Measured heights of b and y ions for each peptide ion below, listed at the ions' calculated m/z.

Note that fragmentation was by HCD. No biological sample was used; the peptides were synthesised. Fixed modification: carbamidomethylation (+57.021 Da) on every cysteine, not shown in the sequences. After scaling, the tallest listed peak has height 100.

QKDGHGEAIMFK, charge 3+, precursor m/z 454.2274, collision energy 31
147.113 (I=100) = y1; 257.161 (I=18) = b2; 294.181 (I=85) = y2; 372.188 (I=3) = b3; 412.188 (I=10) = b8++;
425.222 (I=52) = y3; 466.737 (I=21) = y8++; 468.730 (I=4) = b9++; 495.247 (I=17) = y9++; 538.306 (I=21) = y4;
552.761 (I=32) = y10++; 607.785 (I=3) = b11++; 609.343 (I=39) = y5; 616.808 (I=11) = y11++; 738.385 (I=14) = y6;
795.407 (I=53) = y7; 823.369 (I=5) = b8

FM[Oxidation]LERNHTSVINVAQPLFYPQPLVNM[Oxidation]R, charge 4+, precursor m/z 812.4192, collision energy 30
175.119 (I=13) = y1; 373.205 (I=10) = y6++; 436.197 (I=5) = y3; 485.761 (I=30) = y8++; 543.612 (I=10) = b14+++;
566.764 (I=4) = b9++; 567.292 (I=13) = y9++; 616.298 (I=11) = b10++; 672.840 (I=15) = b11++; 729.862 (I=54) = b12++;
745.403 (I=72) = y6; 779.396 (I=62) = b13++; 814.914 (I=41) = b14++; 878.944 (I=100) = b15++; 927.470 (I=6) = b16++;
970.514 (I=75) = y8; 984.012 (I=23) = b17++; 1057.546 (I=13) = b18++; 1133.577 (I=20) = y9; 1280.646 (I=6) = y10

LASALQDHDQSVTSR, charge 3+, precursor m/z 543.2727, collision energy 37
175.119 (I=20) = y1; 185.128 (I=75) = b2; 262.151 (I=16) = y2; 272.160 (I=31) = b3; 343.198 (I=9) = b4;
363.199 (I=41) = y3; 462.267 (I=17) = y4; 465.225 (I=61) = y8++; 522.739 (I=29) = y9++; 549.299 (I=48) = y5;
586.768 (I=21) = y10++; 643.310 (I=68) = y11++; 677.358 (I=87) = y6; 678.829 (I=31) = y12++; 722.345 (I=88) = y13++;
727.350 (I=12) = b14++; 757.863 (I=39) = y14++; 792.385 (I=96) = y7; 929.444 (I=100) = y8; 1044.470 (I=98) = y9;
1172.529 (I=38) = y10; 1285.613 (I=6) = y11

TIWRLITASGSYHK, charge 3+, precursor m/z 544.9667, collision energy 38
147.113 (I=100) = y1; 215.139 (I=44) = b2; 279.163 (I=11) = b4++; 284.172 (I=62) = y2; 335.705 (I=7) = b5++;
339.664 (I=7) = y6++; 447.235 (I=13) = y3; 534.267 (I=8) = y4; 557.319 (I=35) = b4; 591.289 (I=30) = y5;
670.404 (I=57) = b5; 678.321 (I=47) = y6; 709.881 (I=80) = y12++; 749.358 (I=18) = y7; 783.488 (I=17) = b6;
850.405 (I=26) = y8; 884.535 (I=7) = b7

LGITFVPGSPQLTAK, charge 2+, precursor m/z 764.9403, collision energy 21
147.113 (I=1) = y1; 171.113 (I=1) = b2; 218.150 (I=1) = y2; 284.197 (I=2) = b3; 319.198 (I=1) = y3;
385.245 (I=5) = b4; 432.282 (I=1) = y4; 449.753 (I=2) = y9++; 499.287 (I=1) = y10++; 532.313 (I=10) = b5;
572.822 (I=1) = y11++; 623.346 (I=2) = y12++; 631.381 (I=42) = b6; 657.393 (I=2) = y6; 679.888 (I=1) = y13++;
708.398 (I=1) = y14++; 728.434 (I=1) = b7; 744.425 (I=1) = y7; 785.456 (I=1) = b8; 801.446 (I=2) = y8;
872.488 (I=1) = b9; 898.499 (I=100) = y9; 997.568 (I=12) = y10; 1097.599 (I=1) = b11; 1144.636 (I=5) = y11;
1210.683 (I=1) = b12; 1245.684 (I=3) = y12; 1311.731 (I=1) = b13; 1382.768 (I=1) = b14

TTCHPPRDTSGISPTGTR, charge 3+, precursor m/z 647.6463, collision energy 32
175.119 (I=4) = y1; 203.103 (I=3) = b2; 266.148 (I=2) = y5++; 363.133 (I=2) = b3; 483.217 (I=2) = b8++;
500.192 (I=6) = b4; 531.289 (I=6) = y5; 533.740 (I=2) = b9++; 577.256 (I=2) = b10++; 618.321 (I=8) = y6;
672.847 (I=9) = y13++; 721.373 (I=100) = y14++; 788.426 (I=3) = y8; 789.903 (I=15) = y15++; 833.386 (I=2) = b16++;
869.918 (I=17) = y16++

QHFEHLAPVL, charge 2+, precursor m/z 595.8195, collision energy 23
132.102 (I=11) = y1; 231.170 (I=3) = y2; 266.125 (I=5) = b2; 328.223 (I=100) = y3; 399.260 (I=13) = y4;
432.212 (I=15) = b7++; 480.738 (I=16) = b8++; 530.272 (I=40) = b9++; 531.790 (I=3) = y9++; 649.403 (I=3) = y6;
679.295 (I=5) = b5; 778.446 (I=2) = y7; 792.379 (I=12) = b6; 863.416 (I=67) = b7; 925.514 (I=8) = y8;
1059.537 (I=3) = b9

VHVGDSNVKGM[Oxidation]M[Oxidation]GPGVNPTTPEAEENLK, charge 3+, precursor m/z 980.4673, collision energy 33
147.113 (I=6) = y1; 237.135 (I=100) = b2; 260.197 (I=3) = y2; 298.145 (I=5) = b6++; 336.203 (I=35) = b3;
374.240 (I=7) = y3; 465.232 (I=3) = y8++; 503.282 (I=8) = y4; 508.251 (I=6) = b5; 614.806 (I=4) = y11++;
632.325 (I=5) = y5; 703.362 (I=8) = y6; 709.326 (I=9) = b7; 799.377 (I=5) = b16++; 808.395 (I=11) = b8;
856.398 (I=5) = b17++; 929.457 (I=44) = y8; 993.511 (I=5) = b10; 1030.505 (I=9) = y9; 1131.553 (I=4) = y10;
1228.606 (I=34) = y11; 1342.649 (I=13) = y12

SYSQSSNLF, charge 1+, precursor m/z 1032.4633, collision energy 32
251.103 (I=100) = b2; 279.170 (I=19) = y2; 338.135 (I=36) = b3; 466.193 (I=32) = b4; 553.225 (I=39) = b5;
754.300 (I=17) = b7; 867.384 (I=55) = b8